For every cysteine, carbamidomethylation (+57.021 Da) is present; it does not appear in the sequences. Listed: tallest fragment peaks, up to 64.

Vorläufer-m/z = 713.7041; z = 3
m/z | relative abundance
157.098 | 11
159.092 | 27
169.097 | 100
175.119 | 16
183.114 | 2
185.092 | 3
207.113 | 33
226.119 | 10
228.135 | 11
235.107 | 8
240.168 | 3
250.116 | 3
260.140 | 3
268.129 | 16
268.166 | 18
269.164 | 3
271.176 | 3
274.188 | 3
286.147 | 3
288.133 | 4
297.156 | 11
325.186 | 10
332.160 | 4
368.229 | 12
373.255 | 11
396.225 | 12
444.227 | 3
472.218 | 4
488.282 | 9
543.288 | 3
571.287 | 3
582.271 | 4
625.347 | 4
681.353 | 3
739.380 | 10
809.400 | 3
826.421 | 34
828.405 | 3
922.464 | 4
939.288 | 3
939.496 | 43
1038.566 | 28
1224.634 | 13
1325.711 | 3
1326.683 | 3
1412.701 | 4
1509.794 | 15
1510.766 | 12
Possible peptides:
  AYPAVGAPSTWVLSNHDVVR (prob. 0.99)
Mods: none; Precursor mass error: -0.2 ppm; Explained intensity: 84%; Cleavages seen: 15 of 19; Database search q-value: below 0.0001
Peak assignments: 157.10 is internal-VG, 159.09 is W immonium, 169.10 is internal-PA, 175.12 is y1, 185.09 is internal-PS, 207.11 is a2, 226.12 is internal-GAP, 228.14 is internal-AVG, 235.11 is b2, 260.14 is internal-TW-CO, 268.17 is internal-PAV, 274.19 is y2, 288.13 is internal-TW, 325.19 is internal-PAVG, 332.16 is b3, 373.26 is y3, 396.23 is internal-PAVGA, 472.22 is internal-PSTW, 488.28 is y4, 571.29 is internal-PSTWV, 625.35 is y5, 739.38 is y6, 809.40 is y7-NH3, 826.42 is y7, 922.46 is y8-NH3, 939.50 is y8, 1038.57 is y9, 1224.63 is y10, 1325.71 is y11, 1412.70 is y12, 1509.79 is y13

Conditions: The sample originates from Microbacterium sp. LEw-1055. Recorded for this sample: strain: Viu22. The protease used was trypsin. Measurements were performed with Q Exactive HF as the instrument.